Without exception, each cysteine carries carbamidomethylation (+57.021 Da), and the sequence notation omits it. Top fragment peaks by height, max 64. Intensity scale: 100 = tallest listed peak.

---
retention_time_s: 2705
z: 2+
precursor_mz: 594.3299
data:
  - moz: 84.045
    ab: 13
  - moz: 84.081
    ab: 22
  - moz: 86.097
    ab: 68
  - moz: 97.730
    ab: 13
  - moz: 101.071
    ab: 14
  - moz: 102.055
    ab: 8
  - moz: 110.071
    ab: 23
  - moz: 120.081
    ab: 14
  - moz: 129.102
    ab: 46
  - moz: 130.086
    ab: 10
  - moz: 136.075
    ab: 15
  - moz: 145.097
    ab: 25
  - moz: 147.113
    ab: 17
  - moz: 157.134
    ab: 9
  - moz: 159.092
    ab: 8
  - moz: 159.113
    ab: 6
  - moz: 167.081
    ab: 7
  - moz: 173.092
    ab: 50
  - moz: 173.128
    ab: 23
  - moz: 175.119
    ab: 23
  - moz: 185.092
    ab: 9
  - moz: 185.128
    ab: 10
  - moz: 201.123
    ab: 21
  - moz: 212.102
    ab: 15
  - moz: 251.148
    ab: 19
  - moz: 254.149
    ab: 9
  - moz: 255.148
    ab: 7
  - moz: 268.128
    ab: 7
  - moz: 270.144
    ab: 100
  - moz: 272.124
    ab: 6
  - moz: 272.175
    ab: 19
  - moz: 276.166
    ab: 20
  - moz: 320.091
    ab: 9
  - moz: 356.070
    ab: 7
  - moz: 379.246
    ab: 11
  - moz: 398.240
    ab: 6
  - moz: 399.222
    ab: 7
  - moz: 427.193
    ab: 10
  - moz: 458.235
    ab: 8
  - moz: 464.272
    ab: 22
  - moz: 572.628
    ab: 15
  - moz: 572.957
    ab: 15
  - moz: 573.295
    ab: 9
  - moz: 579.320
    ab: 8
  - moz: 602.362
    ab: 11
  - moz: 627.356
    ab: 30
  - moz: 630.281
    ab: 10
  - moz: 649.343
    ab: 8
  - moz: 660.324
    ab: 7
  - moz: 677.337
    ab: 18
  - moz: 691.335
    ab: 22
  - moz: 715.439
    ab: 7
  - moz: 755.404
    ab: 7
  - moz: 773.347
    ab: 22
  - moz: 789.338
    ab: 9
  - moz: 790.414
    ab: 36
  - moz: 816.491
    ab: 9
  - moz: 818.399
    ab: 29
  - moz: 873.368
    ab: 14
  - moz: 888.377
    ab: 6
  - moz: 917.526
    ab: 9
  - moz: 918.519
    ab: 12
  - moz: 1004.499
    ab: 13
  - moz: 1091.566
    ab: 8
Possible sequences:
1. PNSGAIHLKPPG (prob. 99%)
Molecular formula: C53H86N16O15; Theoretical neutral mass: 1186.6459 Da; Precursor mass error: -0.5 ppm; Intensity explained: 35%; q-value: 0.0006; Taxon: Mus musculus; Precursor neutral mass: 1186.645 Da; Residues whose order the peaks leave open: P1-N2, S3-A5, I6-H7, P11-G12
Annotation:
84.08: immonium K-NH3
86.10: immonium L/I
110.07: immonium H
173.09: y2
212.10: b2
270.14: y3
379.25: HLK internal
398.24: y4
427.19: b5
649.34: a7
677.34: b7
790.41: b8
918.52: b9

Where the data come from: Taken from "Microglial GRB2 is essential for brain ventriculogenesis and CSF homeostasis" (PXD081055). Taxon: Mus musculus. The sample: material: whole brain; genotype: microglia-specific Grb2 knockout (Cx3cr1-Cre Grb2 fl/fl); health: hydrocephalus. The enzyme used for digestion was trypsin. Measured on Q Exactive Plus (HCD).